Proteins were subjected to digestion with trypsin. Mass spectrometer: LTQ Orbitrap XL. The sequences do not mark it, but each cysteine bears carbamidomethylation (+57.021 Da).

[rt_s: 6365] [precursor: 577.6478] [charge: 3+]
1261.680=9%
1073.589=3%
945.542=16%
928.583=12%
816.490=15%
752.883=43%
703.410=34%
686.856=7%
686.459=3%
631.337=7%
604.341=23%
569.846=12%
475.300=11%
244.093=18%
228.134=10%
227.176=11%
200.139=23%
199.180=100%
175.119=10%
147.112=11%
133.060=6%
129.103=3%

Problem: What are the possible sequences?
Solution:
1) LIDQSTQEIVETAKR (confident, 99%)

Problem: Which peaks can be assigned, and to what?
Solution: {"199.18": "a2+", "752.88": "y13++", "703.41": "y6+", "604.34": "y5+", "200.14": "int. AK", "244.09": "int. DQ", "945.54": "y8+", "816.49": "y7+", "475.30": "y4+", "227.18": "b2+", "175.12": "y1+", "1261.68": "y11+", "686.86": "y12-NH3++", "631.34": "y11++", "1073.59": "y9+"}

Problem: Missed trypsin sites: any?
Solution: Missed after K14; count 1.

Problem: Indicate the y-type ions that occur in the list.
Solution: y1, y4, y5, y6, y7, y8, y9, y11 and y13.

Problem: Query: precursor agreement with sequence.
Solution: Calculated m/z: 577.6476; error: +0.3 ppm.

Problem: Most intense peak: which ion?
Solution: m/z 199.180 is identified as a2+, representing the first 2 residues (LI), charge 1+, minus CO.